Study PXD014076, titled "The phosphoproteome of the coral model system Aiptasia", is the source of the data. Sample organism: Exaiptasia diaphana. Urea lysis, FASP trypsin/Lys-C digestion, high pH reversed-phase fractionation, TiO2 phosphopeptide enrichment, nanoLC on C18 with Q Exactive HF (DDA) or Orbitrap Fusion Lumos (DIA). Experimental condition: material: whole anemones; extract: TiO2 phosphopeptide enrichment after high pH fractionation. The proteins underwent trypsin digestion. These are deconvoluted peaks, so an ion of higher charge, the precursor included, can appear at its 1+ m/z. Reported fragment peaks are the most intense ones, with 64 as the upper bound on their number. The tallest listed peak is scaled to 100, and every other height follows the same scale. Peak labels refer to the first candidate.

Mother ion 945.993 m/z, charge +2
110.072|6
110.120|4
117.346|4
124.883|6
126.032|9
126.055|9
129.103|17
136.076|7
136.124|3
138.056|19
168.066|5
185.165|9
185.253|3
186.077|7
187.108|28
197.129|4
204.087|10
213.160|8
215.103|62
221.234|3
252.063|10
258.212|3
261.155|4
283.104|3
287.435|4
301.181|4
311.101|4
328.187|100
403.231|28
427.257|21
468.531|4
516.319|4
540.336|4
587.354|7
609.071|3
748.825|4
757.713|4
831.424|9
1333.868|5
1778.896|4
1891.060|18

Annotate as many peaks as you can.
y2 at 261.16; y4 at 403.23; y5 at 516.32; y6 at 587.35; y8 at 831.42; b2 at 215.10; b3 at 328.19; b4 at 427.26; b5 at 540.34; y1-H2O at 129.10; a2 at 187.11; internal VL-CO at 185.17; internal VL at 213.16

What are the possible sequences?
DVLVLTSANFDEAIAANK
Probability correct: 99%
Other possibilities: none

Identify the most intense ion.
For m/z 328.187, the assignment is b3: the first 3 residues (DVL), charge 1+.

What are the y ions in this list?
y2, y4, y5, y6 and y8.

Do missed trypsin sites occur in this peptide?
Missed cleavages: none.